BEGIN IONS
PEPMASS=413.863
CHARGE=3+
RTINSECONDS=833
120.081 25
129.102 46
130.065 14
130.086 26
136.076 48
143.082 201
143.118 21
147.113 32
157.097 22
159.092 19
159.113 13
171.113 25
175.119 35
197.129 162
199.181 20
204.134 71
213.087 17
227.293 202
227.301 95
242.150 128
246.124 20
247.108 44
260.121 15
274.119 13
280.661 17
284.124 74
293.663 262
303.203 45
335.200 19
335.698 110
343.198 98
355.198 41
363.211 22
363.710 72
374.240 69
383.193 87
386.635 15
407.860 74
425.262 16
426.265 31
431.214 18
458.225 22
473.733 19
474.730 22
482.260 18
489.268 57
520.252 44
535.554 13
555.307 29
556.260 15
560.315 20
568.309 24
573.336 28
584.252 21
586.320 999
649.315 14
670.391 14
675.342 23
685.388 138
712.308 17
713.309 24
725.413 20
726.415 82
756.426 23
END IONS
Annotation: 147.113 [y1 +K] | 560.315 [y4 +QRE] | 280.661 [y4(2+)] | 675.342 [y5 +D] | 431.214 [y6(2+) +W] | 474.730 [y7(2+) +S] | 556.260 [y8(2+) +Y] | 129.102 [y1-H2O] | 130.086 [y1-NH3] | 274.119 [b2-H2O] | 407.860 [p-H2O(3+)] | 136.076 [imm(Y)] | 159.092 [imm(W)]
Possible identities:
* QYSWDQREK: very likely
Modifications: none | Share of listed intensity explained: 9% | Backbone bonds with an ion: 6 of 8 | Source protein: Protein XRP2 (RP2, O75695) | Residues: 26-34 | Organism: Homo sapiens | Measured neutral mass: 1238.567 Da | Order taken from the database: Q6-E8
Probable second peptide in the scan: AAVPDAVGK, 2+, precursor 414.23. Ions: 143.082 [b2] | 204.134 [y2] | 242.150 [b3] | 303.203 [y3] | 374.240 [y4] | 489.268 [y5] | 586.320 [y6] | 685.388 [y7] | 756.426 [y8]

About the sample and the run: Derived from Homo sapiens. Digested with trypsin. Peptides were fragmented with HCD and the spectra were recorded on Orbitrap Exploris 480.